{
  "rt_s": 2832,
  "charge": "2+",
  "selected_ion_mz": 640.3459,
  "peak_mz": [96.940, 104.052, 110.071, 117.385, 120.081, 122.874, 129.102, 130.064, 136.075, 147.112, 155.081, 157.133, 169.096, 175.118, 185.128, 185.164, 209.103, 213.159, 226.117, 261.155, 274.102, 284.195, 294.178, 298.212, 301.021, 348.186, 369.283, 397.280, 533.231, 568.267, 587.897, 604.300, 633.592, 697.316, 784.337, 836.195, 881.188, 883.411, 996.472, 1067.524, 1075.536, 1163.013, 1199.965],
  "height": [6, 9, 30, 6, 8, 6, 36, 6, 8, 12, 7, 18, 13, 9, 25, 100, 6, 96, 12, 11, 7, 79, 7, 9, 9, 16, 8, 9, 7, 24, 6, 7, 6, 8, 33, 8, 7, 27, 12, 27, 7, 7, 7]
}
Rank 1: VLALVSEGYSNK - very strong
PTMs: none | Calculated mass: 1278.6820 Da | Precursor mass error: -3.7 ppm | Matched intensity: 73% | Backbone bonds with an ion: 9 of 11 | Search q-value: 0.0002 | From protein: Transcriptional regulatory protein DevR (DosR) (devR, A0A0K2GH63) | Organism: Nitrospira moscoviensis | Residues whose order the peaks leave open: V1-L2, G8-Y9
Peak assignments:
147.11  y(1)
261.16  y(2)
348.19  y(3)
568.27  y(5)
697.32  y(6)
784.34  y(7)
883.41  y(8)
1067.52  y(10)
213.16  b(2)
284.20  b(3)
397.28  b(4)
129.10  y(1)-H2O
185.16  a(2)
369.28  a(4)
157.13  int. LA-CO
185.13  int. LA
274.10  int. SEG
298.21  int. LAL
136.08  Y immonium

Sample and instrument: The material is from Nitrospira moscoviensis. Recorded for this sample: run type: fraction series; strain: M-1; genome: NZ_CP011801.1; material: cells; medium: NOB mineral salts medium with nitrite; setting: membrane bioreactor, steady state; extract: soluble protein fraction, high pH reversed-phase fractionated; fraction: high pH fraction 5. Digestion: trypsin. Instrument used: Q Exactive.